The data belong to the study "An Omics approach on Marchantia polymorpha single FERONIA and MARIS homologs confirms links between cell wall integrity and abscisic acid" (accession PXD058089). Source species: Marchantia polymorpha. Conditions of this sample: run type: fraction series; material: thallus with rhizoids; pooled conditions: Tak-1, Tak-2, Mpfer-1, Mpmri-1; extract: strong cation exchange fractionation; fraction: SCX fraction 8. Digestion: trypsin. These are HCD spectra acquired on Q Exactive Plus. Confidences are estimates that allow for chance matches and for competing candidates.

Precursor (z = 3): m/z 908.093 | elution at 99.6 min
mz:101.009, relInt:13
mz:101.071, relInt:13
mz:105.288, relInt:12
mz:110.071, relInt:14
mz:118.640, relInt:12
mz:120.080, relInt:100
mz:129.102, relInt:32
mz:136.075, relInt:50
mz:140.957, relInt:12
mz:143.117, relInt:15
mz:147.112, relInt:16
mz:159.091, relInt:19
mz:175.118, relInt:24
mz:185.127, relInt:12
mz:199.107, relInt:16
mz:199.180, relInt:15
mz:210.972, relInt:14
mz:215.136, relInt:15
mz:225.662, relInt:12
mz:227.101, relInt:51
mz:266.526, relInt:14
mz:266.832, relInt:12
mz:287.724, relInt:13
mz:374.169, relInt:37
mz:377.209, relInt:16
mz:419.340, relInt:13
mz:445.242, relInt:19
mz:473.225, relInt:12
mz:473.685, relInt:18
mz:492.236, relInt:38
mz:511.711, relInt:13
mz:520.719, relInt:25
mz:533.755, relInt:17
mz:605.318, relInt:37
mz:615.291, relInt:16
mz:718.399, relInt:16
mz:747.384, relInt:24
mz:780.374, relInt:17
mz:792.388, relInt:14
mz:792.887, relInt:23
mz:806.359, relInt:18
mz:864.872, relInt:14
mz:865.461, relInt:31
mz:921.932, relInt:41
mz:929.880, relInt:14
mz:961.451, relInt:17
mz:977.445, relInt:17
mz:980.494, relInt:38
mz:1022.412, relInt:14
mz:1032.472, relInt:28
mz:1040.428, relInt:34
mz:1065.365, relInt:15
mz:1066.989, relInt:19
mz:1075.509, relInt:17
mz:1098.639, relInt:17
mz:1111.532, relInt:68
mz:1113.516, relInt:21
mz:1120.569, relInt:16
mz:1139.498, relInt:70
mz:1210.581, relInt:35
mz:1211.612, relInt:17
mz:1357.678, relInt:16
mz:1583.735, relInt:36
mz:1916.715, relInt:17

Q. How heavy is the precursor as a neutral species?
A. The expression (m/z − 1.00728) × 3 evaluates to 2721.257 Da.

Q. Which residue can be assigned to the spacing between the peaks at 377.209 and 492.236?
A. The observed gap, 115.027, agrees with the residue mass of aspartate (D), 115.027.

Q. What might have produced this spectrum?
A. VPDHIEDSM[+15.9949]VPEFVMDFLLDTTR
Confidence: secure, 99%

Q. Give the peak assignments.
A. 175.12: y(1), 377.21: y(3), 492.24: y(4), 605.32: y(5), 718.40: y(6), 865.46: y(7), 980.49: y(8), 1111.53: y(9), 1210.58: y(10), 1357.68: y(11), 1583.74: y(13), 792.39: y(13)++, 806.36: b(7), 1040.43: b(9), 520.72: b(9)++, 1139.50: b(10), 1022.41: b(9)-H2O, 511.71: b(9)-H2O++, 374.17: int(PEF), 110.07: imm(H), 120.08: imm(F), 792.89: y(13)++ isotope

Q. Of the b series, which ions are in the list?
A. b7, b9 and b10.

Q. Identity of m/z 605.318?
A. m/z 605.318: y(5), the last 5 residues (LDTTR), charge 1+.